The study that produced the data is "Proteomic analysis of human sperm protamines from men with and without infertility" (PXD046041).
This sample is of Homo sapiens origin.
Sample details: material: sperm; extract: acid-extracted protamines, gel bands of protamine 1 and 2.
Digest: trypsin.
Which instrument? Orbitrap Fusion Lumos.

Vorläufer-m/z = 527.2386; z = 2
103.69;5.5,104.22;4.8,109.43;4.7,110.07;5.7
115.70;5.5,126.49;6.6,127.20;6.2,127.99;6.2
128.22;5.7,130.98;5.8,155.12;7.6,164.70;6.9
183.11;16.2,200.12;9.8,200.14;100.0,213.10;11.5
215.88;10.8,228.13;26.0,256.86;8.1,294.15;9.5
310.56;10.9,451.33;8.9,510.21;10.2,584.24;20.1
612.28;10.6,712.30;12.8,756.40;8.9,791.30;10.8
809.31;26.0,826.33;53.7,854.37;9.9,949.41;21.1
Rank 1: NLNQDQQHG (almost certain)
Modified residues: none
Explained intensity: 55%
Observed mass: 1052.463 Da
Peptide ends: one end was not made by the enzyme
Interpreted peaks: 110.07 is Imm-H; 200.14 is a(2); 213.10 is y(2); 228.13 is b(2); 584.24 is y(5); 712.30 is y(6); 809.31 is y(7)-NH3; 826.33 is y(7)